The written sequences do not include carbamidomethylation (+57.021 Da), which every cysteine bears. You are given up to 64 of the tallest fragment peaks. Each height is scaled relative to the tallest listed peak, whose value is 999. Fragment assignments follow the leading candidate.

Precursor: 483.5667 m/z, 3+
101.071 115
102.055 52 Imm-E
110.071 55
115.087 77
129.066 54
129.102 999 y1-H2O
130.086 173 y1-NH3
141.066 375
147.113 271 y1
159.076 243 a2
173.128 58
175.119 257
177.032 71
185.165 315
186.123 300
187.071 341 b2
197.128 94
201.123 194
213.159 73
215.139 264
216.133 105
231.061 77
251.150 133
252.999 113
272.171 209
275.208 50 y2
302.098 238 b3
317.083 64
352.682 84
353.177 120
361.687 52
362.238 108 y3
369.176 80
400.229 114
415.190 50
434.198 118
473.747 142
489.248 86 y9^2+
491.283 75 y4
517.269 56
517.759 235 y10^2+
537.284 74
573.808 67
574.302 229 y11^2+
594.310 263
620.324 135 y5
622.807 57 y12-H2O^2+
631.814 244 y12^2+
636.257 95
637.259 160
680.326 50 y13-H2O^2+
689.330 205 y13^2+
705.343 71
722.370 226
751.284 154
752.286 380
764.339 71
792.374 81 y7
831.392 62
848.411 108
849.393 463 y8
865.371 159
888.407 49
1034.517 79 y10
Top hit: ADDLGKGGN[Deamidated]EESKK - secure
PTMs: deamidation on N9 | Theoretical neutral mass: 1447.6791 Da | Error: -0.5 ppm | Intensity explained: 43% | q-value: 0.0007

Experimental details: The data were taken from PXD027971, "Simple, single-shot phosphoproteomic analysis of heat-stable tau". The study covers Macaca mulatta and Rattus norvegicus. The protease here was trypsin. MS instrument: Q Exactive.